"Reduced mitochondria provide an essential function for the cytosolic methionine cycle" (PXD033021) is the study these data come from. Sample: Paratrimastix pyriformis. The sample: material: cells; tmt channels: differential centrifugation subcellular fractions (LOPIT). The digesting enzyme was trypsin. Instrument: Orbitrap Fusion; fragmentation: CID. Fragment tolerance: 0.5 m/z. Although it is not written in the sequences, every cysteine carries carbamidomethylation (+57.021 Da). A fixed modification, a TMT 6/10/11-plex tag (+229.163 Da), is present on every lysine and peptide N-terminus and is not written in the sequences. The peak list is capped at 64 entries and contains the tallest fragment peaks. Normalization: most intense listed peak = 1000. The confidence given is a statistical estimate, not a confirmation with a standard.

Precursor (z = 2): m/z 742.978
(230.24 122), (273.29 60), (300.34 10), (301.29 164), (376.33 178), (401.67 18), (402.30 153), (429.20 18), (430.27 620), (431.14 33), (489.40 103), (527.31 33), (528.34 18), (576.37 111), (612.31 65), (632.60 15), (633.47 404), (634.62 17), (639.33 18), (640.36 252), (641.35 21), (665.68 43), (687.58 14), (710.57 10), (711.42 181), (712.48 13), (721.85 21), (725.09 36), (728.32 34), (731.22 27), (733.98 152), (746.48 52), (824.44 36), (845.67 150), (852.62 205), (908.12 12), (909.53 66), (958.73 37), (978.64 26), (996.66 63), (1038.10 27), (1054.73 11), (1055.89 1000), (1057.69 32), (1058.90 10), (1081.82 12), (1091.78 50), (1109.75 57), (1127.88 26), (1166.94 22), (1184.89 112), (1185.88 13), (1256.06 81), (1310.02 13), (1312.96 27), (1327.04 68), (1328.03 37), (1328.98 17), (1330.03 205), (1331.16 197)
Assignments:
- y8, 1055.89
- b2, 430.27
- y4, 633.47
- b4, 640.36
- b6, 852.62
- a5, 711.42
- y1, 376.33
- b1, 301.29
- a2, 402.30
- parent-H2O++, 733.98
- y6, 845.67
- y9, 1184.89
- y3, 576.37
- y2, 489.40
- b7, 909.53
- a4, 612.31
- b8, 996.66
- a1, 273.29
- b9, 1109.75
- y5, 746.48
- b9-H2O, 1091.78
- y7, 958.73
- b3, 527.31
- b2 13C, 431.14
- b8-H2O, 978.64
- y9-H2O, 1166.94
- b4 13C, 641.35
- y4 13C, 634.62
- y9 13C, 1185.88
Call: AEPLVLGSLK
Chance of being right: 0.99
Alternative assignments: none in contention
PTMs: only the fixed ones | Elemental formula: C63[13C]8H123N13[15N]2O18 | Calculated monoisotopic mass: 1483.9380 Da | Backbone bonds with an ion: 9 of 9 | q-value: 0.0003 | Organism: Paratrimastix pyriformis | Observed mass: 1483.941 Da | Order not fixed by the main ion series: none